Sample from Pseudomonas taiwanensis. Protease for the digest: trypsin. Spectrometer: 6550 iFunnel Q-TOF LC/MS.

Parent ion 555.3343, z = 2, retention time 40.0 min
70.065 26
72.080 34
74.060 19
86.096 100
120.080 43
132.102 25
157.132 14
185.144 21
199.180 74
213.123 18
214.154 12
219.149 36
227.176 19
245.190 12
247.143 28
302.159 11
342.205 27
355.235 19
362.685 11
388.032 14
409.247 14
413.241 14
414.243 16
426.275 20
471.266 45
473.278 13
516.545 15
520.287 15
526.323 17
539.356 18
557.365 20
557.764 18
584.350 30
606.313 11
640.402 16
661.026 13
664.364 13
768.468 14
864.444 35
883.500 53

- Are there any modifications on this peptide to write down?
  The answer is no.

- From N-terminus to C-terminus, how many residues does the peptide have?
  Length: 10 residues.

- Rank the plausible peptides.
  - ILDALLPQAR [99%]

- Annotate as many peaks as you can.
  Imm-P = 70.065, Imm-L/I = 86.096, a2 = 199.180, b2 = 227.176, b3 = 342.205, b4 = 413.241, y4 = 471.266, b5 = 526.323, y5 = 584.350, y7 = 768.468, y8 = 883.500

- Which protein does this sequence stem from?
  ATP-dependent protease ATPase subunit HslU (hslU, A0A7L9GKV6), residues 130 to 139.

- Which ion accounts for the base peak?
  The ion Imm-L/I accounts for m/z 86.096: the immonium ion of leucine or isoleucine.

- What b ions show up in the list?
  b2, b3, b4 and b5.

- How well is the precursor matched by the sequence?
  The calculated m/z equals 555.3375; accordingly, the error equals -5.8 ppm.